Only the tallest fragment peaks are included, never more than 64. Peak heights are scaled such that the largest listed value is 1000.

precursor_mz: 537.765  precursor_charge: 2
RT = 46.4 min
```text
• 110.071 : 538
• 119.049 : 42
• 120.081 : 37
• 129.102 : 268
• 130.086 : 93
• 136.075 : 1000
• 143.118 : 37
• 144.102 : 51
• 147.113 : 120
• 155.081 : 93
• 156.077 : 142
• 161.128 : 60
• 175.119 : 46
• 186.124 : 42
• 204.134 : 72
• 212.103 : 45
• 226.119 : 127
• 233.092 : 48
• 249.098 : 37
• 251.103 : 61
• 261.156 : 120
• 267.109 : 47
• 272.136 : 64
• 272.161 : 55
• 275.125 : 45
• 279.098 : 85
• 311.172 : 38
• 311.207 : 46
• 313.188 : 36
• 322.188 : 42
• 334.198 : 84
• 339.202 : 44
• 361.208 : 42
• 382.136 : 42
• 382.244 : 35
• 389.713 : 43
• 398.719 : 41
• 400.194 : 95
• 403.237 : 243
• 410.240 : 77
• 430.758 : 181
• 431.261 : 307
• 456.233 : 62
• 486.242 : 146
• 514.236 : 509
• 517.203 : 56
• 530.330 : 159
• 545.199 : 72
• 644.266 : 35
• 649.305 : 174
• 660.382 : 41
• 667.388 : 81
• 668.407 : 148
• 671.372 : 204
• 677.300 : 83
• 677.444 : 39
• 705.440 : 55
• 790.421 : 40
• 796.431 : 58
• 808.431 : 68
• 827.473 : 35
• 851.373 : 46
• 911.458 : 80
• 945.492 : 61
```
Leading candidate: YDEHVGLGGK, 99%
Calculated mass: 1073.5142 Da
Labelled peaks:
```text
• 110.071 : 538 = immonium H
• 119.049 : 42 = n/a
• 120.081 : 37 = n/a
• 129.102 : 268 = y1-H2O+
• 130.086 : 93 = y1-NH3+
• 136.075 : 1000 = immonium Y
• 143.118 : 37 = n/a
• 144.102 : 51 = n/a
• 147.113 : 120 = y1+
• 155.081 : 93 = n/a
• 156.077 : 142 = n/a
• 161.128 : 60 = n/a
• 175.119 : 46 = n/a
• 186.124 : 42 = y2-H2O+
• 204.134 : 72 = y2+
• 212.103 : 45 = n/a
• 226.119 : 127 = n/a
• 233.092 : 48 = n/a
• 249.098 : 37 = int EH-H2O
• 251.103 : 61 = a2+
• 261.156 : 120 = y3+
• 267.109 : 47 = int EH
• 272.136 : 64 = n/a
• 272.161 : 55 = n/a
• 275.125 : 45 = n/a
• 279.098 : 85 = b2+
• 311.172 : 38 = n/a
• 311.207 : 46 = n/a
• 313.188 : 36 = n/a
• 322.188 : 42 = n/a
• 334.198 : 84 = y7++
• 339.202 : 44 = n/a
• 361.208 : 42 = n/a
• 382.136 : 42 = int DEH
• 382.244 : 35 = n/a
• 389.713 : 43 = y8-H2O++
• 398.719 : 41 = y8++
• 400.194 : 95 = n/a
• 403.237 : 243 = n/a
• 410.240 : 77 = n/a
• 430.758 : 181 = n/a
• 431.261 : 307 = y5+
• 456.233 : 62 = y9++
• 486.242 : 146 = n/a
• 514.236 : 509 = n/a
• 517.203 : 56 = a4+
• 530.330 : 159 = y6+
• 545.199 : 72 = b4+
• 644.266 : 35 = b5+
• 649.305 : 174 = n/a
• 660.382 : 41 = n/a
• 667.388 : 81 = y7+
• 668.407 : 148 = n/a
• 671.372 : 204 = n/a
• 677.300 : 83 = n/a
• 677.444 : 39 = n/a
• 705.440 : 55 = n/a
• 790.421 : 40 = n/a
• 796.431 : 58 = y8+
• 808.431 : 68 = n/a
• 827.473 : 35 = n/a
• 851.373 : 46 = n/a
• 911.458 : 80 = y9+
• 945.492 : 61 = n/a
```

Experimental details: Peptides were produced with trypsin as the protease. Instrument: Orbitrap Exploris 480; fragmentation: HCD.